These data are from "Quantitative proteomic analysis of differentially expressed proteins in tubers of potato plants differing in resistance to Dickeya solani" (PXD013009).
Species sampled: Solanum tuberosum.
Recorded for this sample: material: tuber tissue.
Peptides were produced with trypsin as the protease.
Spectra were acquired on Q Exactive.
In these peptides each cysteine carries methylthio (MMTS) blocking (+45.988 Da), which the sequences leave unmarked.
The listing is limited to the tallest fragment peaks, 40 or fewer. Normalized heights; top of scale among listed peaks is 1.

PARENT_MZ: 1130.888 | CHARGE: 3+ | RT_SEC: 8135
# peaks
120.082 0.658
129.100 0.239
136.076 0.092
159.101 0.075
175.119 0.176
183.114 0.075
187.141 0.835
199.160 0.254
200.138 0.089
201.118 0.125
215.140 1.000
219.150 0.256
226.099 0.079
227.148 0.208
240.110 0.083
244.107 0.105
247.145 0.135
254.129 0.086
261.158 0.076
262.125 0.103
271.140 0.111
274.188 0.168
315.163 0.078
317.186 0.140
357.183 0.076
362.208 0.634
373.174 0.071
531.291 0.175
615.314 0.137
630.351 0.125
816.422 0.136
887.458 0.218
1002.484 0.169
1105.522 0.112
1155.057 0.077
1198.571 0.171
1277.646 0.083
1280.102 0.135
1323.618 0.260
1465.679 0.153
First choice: TLFVGNLSYSVEQADVENFFKDAGEVQEVR, near certain, 99%
Formula: C151H228N38O51; Explained intensity: 74%; Bonds covered: 15 of 29; Stretches of unproven order: T1-L2, V4-L7, E12-F19, F20-K21, G24-E25, Q27-E28
Identified fragments: 120.082: F immonium; 136.076: Y immonium; 175.119: y1; 187.141: a2; 215.140: b2; 219.150: FV-CO internal; 247.145: FV internal; 261.158: LF internal; 271.140: VGN internal; 274.188: y2; 362.208: b3; 531.291: y4; 615.314: b6-NH3; 630.351: y5; 816.422: y7; 887.458: y8; 1002.484: y9; 1105.522: y19²⁺; 1155.057: y20²⁺; 1198.571: y21²⁺; 1277.646: y11; 1280.102: y22²⁺; 1323.618: y23²⁺